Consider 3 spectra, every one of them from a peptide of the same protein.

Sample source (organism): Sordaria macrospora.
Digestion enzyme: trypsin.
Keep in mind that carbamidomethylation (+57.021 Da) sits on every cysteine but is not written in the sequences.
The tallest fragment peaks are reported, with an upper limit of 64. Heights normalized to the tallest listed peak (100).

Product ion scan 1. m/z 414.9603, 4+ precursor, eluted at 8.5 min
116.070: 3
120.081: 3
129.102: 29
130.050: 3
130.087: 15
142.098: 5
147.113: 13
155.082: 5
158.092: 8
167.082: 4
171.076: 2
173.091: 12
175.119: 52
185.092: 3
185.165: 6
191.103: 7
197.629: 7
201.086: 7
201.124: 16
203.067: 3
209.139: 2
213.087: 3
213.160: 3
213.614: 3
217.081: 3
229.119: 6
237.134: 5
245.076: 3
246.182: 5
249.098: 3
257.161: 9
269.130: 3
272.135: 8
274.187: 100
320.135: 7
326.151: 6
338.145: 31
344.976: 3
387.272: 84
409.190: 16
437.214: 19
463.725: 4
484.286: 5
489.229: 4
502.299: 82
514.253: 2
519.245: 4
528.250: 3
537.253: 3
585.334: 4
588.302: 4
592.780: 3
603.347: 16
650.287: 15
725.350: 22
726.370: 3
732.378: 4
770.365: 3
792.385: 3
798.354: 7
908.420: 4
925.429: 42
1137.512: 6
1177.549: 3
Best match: AEHVKGTSDETDIVR
Conf.: 0.99
Next best: n/a
Assignments:
116.070: 3 "unassigned"
120.081: 3 "unassigned"
129.102: 29 "unassigned"
130.050: 3 "unassigned"
130.087: 15 "unassigned"
142.098: 5 "unassigned"
147.113: 13 "unassigned"
155.082: 5 "unassigned"
158.092: 8 "y1-NH3"
167.082: 4 "unassigned"
171.076: 2 "unassigned"
173.091: 12 "a2"
175.119: 52 "y1"
185.092: 3 "unassigned"
185.165: 6 "IV-CO internal"
191.103: 7 "unassigned"
197.629: 7 "unassigned"
201.086: 7 "b2"
201.124: 16 "DI-CO internal"
203.067: 3 "SD internal"
209.139: 2 "HV-CO internal"
213.087: 3 "unassigned"
213.160: 3 "IV internal"
213.614: 3 "unassigned"
217.081: 3 "TD internal"
229.119: 6 "DI internal"
237.134: 5 "HV internal"
245.076: 3 "DE internal"
246.182: 5 "unassigned"
249.098: 3 "unassigned"
257.161: 9 "y2-NH3"
269.130: 3 "unassigned"
272.135: 8 "unassigned"
274.187: 100 "y2"
320.135: 7 "b3-H2O"
326.151: 6 "unassigned"
338.145: 31 "b3"
344.976: 3 "unassigned"
387.272: 84 "y3"
409.190: 16 "unassigned"
437.214: 19 "b4"
463.725: 4 "unassigned"
484.286: 5 "y4-H2O"
489.229: 4 "unassigned"
502.299: 82 "y4"
514.253: 2 "unassigned"
519.245: 4 "unassigned"
528.250: 3 "unassigned"
537.253: 3 "unassigned"
585.334: 4 "y5-H2O"
588.302: 4 "unassigned"
592.780: 3 "unassigned"
603.347: 16 "y5"
650.287: 15 "unassigned"
725.350: 22 "unassigned"
726.370: 3 "unassigned"
732.378: 4 "unassigned"
770.365: 3 "unassigned"
792.385: 3 "unassigned"
798.354: 7 "unassigned"
908.420: 4 "unassigned"
925.429: 42 "b9"
1137.512: 6 "b11-H2O"
1177.549: 3 "unassigned"

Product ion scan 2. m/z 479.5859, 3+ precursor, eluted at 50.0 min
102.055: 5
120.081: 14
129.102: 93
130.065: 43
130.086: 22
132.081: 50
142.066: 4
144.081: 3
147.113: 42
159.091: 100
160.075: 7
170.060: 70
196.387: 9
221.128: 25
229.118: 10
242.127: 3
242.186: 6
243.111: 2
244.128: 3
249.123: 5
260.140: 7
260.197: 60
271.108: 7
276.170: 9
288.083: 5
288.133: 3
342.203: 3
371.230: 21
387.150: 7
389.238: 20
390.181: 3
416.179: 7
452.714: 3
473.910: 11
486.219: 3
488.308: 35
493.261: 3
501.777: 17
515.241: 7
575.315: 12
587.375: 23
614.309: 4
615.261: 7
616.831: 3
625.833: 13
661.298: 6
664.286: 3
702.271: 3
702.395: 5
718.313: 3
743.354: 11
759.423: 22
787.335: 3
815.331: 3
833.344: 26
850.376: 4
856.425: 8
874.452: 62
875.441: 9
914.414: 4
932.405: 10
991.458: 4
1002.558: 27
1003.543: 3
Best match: WTFKDGDVVELK
Conf.: 0.99
Next best: n/a
Assignments:
102.055: 5 "imm(E)"
120.081: 14 "imm(F)"
129.102: 93 "y1-H2O"
130.065: 43 "unassigned"
130.086: 22 "y1-NH3"
132.081: 50 "unassigned"
142.066: 4 "unassigned"
144.081: 3 "unassigned"
147.113: 42 "y1"
159.091: 100 "imm(W)"
160.075: 7 "unassigned"
170.060: 70 "unassigned"
196.387: 9 "unassigned"
221.128: 25 "TF-CO internal"
229.118: 10 "VE internal"
242.127: 3 "unassigned"
242.186: 6 "y2-H2O"
243.111: 2 "unassigned"
244.128: 3 "KD internal"
249.123: 5 "TF internal"
260.140: 7 "a2"
260.197: 60 "y2"
271.108: 7 "unassigned"
276.170: 9 "FK internal"
288.083: 5 "DGD internal"
288.133: 3 "b2"
342.203: 3 "VEL internal"
371.230: 21 "y3-H2O"
387.150: 7 "DGDV internal"
389.238: 20 "y3"
390.181: 3 "unassigned"
416.179: 7 "KDGD internal"
452.714: 3 "unassigned"
473.910: 11 "prec-NH3+++"
486.219: 3 "unassigned"
488.308: 35 "y4"
493.261: 3 "y9-NH3++"
501.777: 17 "y9++"
515.241: 7 "unassigned"
575.315: 12 "y10++"
587.375: 23 "y5"
614.309: 4 "unassigned"
615.261: 7 "unassigned"
616.831: 3 "y11-H2O++"
625.833: 13 "y11++"
661.298: 6 "b5-NH3"
664.286: 3 "unassigned"
702.271: 3 "unassigned"
702.395: 5 "y6"
718.313: 3 "b6-NH3"
743.354: 11 "unassigned"
759.423: 22 "y7"
787.335: 3 "unassigned"
815.331: 3 "unassigned"
833.344: 26 "b7-NH3"
850.376: 4 "b7"
856.425: 8 "unassigned"
874.452: 62 "y8"
875.441: 9 "unassigned"
914.414: 4 "unassigned"
932.405: 10 "b8-NH3"
991.458: 4 "unassigned"
1002.558: 27 "y9"
1003.543: 3 "unassigned"

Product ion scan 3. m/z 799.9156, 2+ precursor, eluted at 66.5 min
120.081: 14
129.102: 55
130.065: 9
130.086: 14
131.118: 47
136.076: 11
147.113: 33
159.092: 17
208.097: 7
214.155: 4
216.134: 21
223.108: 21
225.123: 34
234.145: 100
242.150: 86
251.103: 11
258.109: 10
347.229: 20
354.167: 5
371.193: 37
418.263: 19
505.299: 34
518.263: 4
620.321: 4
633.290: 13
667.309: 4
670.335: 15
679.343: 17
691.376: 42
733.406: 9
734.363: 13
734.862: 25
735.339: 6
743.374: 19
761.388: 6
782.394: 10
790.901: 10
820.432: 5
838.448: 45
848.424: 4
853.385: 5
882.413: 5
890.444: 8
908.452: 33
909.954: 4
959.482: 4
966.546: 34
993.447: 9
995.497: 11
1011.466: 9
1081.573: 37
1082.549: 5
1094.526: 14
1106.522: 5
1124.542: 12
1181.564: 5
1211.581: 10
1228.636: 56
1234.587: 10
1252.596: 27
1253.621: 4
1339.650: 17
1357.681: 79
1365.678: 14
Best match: LQEFDKFWSAISK
Conf.: 0.99
Next best: n/a
Assignments:
120.081: 14 "imm(F)"
129.102: 55 "y1-H2O"
130.065: 9 "unassigned"
130.086: 14 "y1-NH3"
131.118: 47 "unassigned"
136.076: 11 "unassigned"
147.113: 33 "y1"
159.092: 17 "imm(W)"
208.097: 7 "unassigned"
214.155: 4 "a2"
216.134: 21 "y2-H2O"
223.108: 21 "unassigned"
225.123: 34 "b2-NH3"
234.145: 100 "y2"
242.150: 86 "b2"
251.103: 11 "unassigned"
258.109: 10 "QE internal"
347.229: 20 "y3"
354.167: 5 "b3-NH3"
371.193: 37 "b3"
418.263: 19 "y4"
505.299: 34 "y5"
518.263: 4 "b4"
620.321: 4 "unassigned"
633.290: 13 "b5"
667.309: 4 "unassigned"
670.335: 15 "y11-H2O++"
679.343: 17 "y11++"
691.376: 42 "y6"
733.406: 9 "unassigned"
734.363: 13 "y12-H2O++"
734.862: 25 "y12-NH3++"
735.339: 6 "unassigned"
743.374: 19 "y12++"
761.388: 6 "b6"
782.394: 10 "unassigned"
790.901: 10 "prec-H2O++"
820.432: 5 "y7-H2O"
838.448: 45 "y7"
848.424: 4 "unassigned"
853.385: 5 "unassigned"
882.413: 5 "unassigned"
890.444: 8 "b7-H2O"
908.452: 33 "b7"
909.954: 4 "unassigned"
959.482: 4 "unassigned"
966.546: 34 "y8"
993.447: 9 "unassigned"
995.497: 11 "unassigned"
1011.466: 9 "unassigned"
1081.573: 37 "y9"
1082.549: 5 "unassigned"
1094.526: 14 "b8"
1106.522: 5 "unassigned"
1124.542: 12 "unassigned"
1181.564: 5 "b9"
1211.581: 10 "unassigned"
1228.636: 56 "y10"
1234.587: 10 "b10-H2O"
1252.596: 27 "b10"
1253.621: 4 "unassigned"
1339.650: 17 "unassigned"
1357.681: 79 "y11"
1365.678: 14 "b11"

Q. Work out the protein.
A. Bet v1-like protein (SMACR_00808, A0A8S8ZYQ9).

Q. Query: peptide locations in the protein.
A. LQEFDKFWSAISK (33-45), AEHVKGTSDETDIVR (46-60), WTFKDGDVVELK (61-72).

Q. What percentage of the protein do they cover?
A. 25% of the protein: 40 of 160 residues.